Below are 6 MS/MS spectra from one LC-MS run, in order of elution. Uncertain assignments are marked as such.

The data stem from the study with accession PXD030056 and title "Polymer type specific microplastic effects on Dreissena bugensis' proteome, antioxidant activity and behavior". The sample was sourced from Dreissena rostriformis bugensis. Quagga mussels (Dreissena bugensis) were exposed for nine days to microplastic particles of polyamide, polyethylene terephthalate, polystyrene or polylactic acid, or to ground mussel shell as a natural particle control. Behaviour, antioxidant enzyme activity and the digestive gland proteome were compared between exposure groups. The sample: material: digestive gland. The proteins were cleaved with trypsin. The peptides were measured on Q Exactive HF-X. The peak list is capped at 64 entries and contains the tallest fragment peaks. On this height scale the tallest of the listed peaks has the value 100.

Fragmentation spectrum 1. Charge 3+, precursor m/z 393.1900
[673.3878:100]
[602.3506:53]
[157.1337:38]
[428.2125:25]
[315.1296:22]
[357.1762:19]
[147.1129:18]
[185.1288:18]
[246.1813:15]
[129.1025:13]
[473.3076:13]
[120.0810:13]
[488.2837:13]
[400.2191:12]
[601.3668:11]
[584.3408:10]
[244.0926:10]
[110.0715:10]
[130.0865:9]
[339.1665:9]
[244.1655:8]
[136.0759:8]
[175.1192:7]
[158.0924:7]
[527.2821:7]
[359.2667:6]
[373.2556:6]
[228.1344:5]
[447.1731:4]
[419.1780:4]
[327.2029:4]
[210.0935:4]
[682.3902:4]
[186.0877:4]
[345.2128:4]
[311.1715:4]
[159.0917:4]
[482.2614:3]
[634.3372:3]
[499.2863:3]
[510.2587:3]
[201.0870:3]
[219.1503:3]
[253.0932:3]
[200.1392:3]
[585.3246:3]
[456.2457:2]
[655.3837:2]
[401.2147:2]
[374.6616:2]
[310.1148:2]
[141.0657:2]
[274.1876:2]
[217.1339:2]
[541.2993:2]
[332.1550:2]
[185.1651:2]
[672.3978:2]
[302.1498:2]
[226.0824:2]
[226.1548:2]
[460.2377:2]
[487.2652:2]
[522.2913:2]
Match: HDGHPFGWPK - high
Theoretical neutral mass: 1176.5465 Da
Cleavages seen: 8 of 9
Peptide ends: one end was not made by the enzyme
Fragment annotation:
mz,ion
147.1129,y1
129.1025,y1-H2O
120.0810,F immonium
110.0715,H immonium
130.0865,y1-NH3
244.1655,y2
447.1731,b4
419.1780,a4
159.0917,W immonium
634.3372,y5
253.0932,b2
374.6616,b7++
310.1148,b3
226.1548,y2-H2O
487.2652,y4

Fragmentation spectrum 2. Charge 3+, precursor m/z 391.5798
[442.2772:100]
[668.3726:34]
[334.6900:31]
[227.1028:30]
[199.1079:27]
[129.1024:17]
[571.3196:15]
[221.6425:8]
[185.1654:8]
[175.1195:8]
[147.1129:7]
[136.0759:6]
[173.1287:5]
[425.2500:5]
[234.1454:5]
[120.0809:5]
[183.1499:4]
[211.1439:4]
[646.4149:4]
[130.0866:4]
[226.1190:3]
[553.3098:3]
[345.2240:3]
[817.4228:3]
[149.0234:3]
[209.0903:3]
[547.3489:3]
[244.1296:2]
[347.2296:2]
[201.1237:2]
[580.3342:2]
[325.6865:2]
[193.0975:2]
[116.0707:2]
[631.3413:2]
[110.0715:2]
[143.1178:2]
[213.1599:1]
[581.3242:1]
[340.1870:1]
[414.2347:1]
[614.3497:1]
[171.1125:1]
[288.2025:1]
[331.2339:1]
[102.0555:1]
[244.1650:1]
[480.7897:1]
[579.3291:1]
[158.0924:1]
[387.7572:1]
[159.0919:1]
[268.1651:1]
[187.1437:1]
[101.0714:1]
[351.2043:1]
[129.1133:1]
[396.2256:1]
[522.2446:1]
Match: LVADKVTVISK - high
Theoretical neutral mass: 1171.7176 Da
Cleavages seen: 7 of 10
Peptide ends: one end was not made by the enzyme
Fragment annotation:
mz,ion
129.1024,y1-H2O
185.1654,a2
147.1129,y1
234.1454,y2
646.4149,y6
130.0866,y1-NH3
547.3489,y5
347.2296,y3
213.1599,b2
480.7897,y9++
387.7572,y7++

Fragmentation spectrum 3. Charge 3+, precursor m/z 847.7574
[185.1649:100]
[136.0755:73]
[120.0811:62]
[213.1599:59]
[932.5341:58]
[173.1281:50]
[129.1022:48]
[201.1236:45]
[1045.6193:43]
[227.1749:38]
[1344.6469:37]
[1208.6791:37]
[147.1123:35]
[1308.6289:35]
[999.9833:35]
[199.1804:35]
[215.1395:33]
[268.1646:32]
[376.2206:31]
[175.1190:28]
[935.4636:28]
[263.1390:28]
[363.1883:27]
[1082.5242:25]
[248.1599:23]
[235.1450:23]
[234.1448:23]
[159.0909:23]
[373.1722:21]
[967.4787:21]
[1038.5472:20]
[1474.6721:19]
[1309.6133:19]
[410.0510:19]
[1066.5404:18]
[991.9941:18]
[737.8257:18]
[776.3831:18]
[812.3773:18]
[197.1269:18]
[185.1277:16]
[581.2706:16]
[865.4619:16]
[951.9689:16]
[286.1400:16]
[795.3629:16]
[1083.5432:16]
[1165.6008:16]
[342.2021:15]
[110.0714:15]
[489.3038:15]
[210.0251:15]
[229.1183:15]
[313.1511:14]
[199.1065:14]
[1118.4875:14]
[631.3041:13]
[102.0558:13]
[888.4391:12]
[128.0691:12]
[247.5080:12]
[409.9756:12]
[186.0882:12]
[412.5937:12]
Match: ILDERPENVYDIFEDISKDTK via the M+2 peak - very high
Theoretical neutral mass: 2538.2490 Da
Cleavages seen: 10 of 20
Fragment annotation:
mz,ion
136.0755,Y immonium
120.0811,F immonium
129.1022,y1-H2O
227.1749,b2
1344.6469,b11
147.1123,y1
199.1804,a2
935.4636,y8
363.1883,y3
1082.5242,y9
248.1599,y2
967.4787,b8
1066.5404,b9
342.2021,b3
102.0558,E immonium

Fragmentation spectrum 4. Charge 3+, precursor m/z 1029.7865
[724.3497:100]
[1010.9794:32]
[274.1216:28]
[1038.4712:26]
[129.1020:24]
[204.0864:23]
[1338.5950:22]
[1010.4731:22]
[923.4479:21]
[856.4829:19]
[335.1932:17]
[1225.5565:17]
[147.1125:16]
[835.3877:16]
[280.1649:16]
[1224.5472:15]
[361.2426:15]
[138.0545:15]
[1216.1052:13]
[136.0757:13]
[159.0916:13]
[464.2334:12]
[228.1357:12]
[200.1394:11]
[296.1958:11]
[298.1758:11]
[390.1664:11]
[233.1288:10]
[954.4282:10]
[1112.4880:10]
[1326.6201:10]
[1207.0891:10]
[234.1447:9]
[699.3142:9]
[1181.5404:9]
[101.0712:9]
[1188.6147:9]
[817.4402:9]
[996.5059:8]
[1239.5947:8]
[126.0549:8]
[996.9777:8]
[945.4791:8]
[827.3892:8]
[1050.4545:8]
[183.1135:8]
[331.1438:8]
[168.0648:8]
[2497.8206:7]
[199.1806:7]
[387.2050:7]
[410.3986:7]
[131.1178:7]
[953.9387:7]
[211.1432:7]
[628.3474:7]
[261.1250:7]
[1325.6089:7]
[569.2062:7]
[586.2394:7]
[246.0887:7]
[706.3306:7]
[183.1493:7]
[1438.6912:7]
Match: IC[Carbamidomethyl]LGC[Carbamidomethyl]WQMNGNNANINWDAQPYETSK via the M+3 peak - low; IC[Carbamidomethyl]LGC[Carbamidomethyl]WQMN[Deamidated]GNNANINWDAQPYETSK via the M+2 peak - very low
Fragment annotation (best match):
mz,ion
724.3497,y6
274.1216,b2
1038.4712,y9
129.1020,y1-H2O
1338.5950,y11
923.4479,y8
335.1932,y3
1225.5565,y10 isotope
147.1125,y1
835.3877,y7-NH3
1224.5472,y10
136.0757,Y immonium
159.0916,y3-H2O++
464.2334,y4
390.1664,internal-PYE
234.1447,y2
101.0712,Q immonium
331.1438,internal-C[Carbamidomethyl]LG
387.2050,b3

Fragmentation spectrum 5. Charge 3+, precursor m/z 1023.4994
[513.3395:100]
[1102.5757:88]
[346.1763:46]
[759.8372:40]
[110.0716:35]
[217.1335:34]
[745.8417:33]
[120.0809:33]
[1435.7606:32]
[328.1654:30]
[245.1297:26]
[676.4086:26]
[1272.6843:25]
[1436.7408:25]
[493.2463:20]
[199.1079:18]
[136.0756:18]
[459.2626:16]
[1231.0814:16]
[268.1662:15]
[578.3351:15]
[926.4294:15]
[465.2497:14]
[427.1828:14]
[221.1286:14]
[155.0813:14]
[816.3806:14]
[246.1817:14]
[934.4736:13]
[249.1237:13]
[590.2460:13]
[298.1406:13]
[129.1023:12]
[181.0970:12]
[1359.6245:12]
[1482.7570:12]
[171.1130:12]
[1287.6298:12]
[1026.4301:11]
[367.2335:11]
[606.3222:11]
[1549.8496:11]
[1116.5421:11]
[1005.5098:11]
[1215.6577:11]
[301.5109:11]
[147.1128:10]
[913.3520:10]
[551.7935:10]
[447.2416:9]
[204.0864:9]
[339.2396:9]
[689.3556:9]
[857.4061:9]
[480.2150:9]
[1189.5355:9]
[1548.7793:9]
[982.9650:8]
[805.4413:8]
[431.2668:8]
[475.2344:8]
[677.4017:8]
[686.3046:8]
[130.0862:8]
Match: FPTFITENAMGDGHIYGLPAEEYPGLVK via the M+2 peak - very high
Theoretical neutral mass: 3065.4845 Da
Cleavages seen: 16 of 27
Fragment annotation:
mz,ion
513.3395,y5
1102.5757,y10
346.1763,b3
759.8372,b14++
110.0716,H immonium
217.1335,a2
120.0809,F immonium
1435.7606,y13
328.1654,b3-H2O
245.1297,b2
676.4086,y6
1272.6843,y12
493.2463,b4
199.1079,internal-PT
136.0756,Y immonium
459.2626,internal-PTFI
1231.0814,y23++
268.1662,internal-GLP
578.3351,a5
926.4294,b17++
465.2497,a4
427.1828,internal-PAEE
221.1286,internal-TF-CO
155.0813,internal-PG
816.3806,b15++
246.1817,y2
934.4736,y8
249.1237,internal-TF
590.2460,internal-PAEEY
298.1406,internal-PAE
129.1023,y1-H2O
181.0970,internal-PT-H2O
171.1130,internal-GL
1287.6298,y24++
367.2335,internal-PGLV
606.3222,b5
1005.5098,y9
1215.6577,y11
147.1128,y1
551.7935,y10++
689.3556,b6-H2O
982.9650,b18++
805.4413,y7
475.2344,b4-H2O
130.0862,y1-NH3

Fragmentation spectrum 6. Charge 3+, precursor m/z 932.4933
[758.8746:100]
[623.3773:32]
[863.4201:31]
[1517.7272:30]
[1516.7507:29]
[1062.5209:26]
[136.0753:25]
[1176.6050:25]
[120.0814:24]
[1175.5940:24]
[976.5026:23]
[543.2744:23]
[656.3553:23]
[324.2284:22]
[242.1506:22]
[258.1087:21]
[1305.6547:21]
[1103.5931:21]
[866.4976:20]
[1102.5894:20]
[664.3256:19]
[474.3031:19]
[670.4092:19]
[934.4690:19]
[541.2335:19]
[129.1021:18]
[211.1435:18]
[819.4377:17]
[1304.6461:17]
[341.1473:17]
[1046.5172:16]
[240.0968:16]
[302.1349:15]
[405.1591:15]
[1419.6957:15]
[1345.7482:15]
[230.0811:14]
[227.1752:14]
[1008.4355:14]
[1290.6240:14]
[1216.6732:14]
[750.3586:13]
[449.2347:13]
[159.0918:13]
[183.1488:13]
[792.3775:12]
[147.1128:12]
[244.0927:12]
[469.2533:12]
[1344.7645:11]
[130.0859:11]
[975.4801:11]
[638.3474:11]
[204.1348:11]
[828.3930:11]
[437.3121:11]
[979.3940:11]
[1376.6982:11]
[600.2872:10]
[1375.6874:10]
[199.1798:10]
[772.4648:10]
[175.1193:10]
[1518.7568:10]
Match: IQETALPILLADPPTNMIAQSQSGTGK via the M+1 peak - very high
Theoretical neutral mass: 2793.4582 Da
Cleavages seen: 13 of 26
Fragment annotation:
mz,ion
758.8746,y15++
623.3773,internal-PILLAD
863.4201,y9
1516.7507,y15
976.5026,y10
543.2744,b5
656.3553,b6
324.2284,internal-LPI
242.1506,b2
1305.6547,y13-H2O isotope
866.4976,b8
664.3256,y7
129.1021,y1-H2O
1304.6461,y13-H2O
302.1349,internal-ETA
1419.6957,y14
750.3586,y15-NH3++
449.2347,y5
792.3775,y8
147.1128,y1
130.0859,y1-NH3
638.3474,b6-H2O
204.1348,y2
437.3121,internal-LPIL